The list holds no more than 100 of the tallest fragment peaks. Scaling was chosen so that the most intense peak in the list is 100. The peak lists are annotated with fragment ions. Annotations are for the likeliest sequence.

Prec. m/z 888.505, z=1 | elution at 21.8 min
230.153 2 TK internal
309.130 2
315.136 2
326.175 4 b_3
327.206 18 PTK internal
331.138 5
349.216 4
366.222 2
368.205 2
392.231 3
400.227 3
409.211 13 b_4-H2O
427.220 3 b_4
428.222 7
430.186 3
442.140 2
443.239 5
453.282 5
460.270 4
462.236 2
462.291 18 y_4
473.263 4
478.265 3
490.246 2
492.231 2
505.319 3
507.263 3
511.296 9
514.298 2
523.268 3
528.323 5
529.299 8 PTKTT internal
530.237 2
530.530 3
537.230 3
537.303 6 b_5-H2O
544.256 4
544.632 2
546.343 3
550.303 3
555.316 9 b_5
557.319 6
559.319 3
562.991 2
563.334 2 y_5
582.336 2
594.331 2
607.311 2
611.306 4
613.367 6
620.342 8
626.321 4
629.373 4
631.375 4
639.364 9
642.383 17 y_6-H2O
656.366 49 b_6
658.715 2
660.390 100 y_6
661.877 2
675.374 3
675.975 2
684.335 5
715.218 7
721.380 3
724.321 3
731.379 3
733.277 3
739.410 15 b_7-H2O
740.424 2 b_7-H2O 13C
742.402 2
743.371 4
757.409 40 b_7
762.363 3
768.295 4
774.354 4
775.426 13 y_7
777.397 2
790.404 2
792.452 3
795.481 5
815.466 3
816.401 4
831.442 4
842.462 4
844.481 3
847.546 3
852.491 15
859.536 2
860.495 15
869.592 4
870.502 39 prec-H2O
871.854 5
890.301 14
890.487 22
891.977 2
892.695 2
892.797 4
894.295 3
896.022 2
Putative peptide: LDPTKTTL [confident]
Modified residues: none
Chemical formula: C39H69N9O14
Calculated monoisotopic mass: 887.4964 Da
Explained intensity: 52%
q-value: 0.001
Species: Homo sapiens
Order not shown by the fragments: none

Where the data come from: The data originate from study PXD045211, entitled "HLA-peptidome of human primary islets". Material from Homo sapiens was analysed. Sample preparation did not include digestion with a protease. Instrument | timsTOF SCP.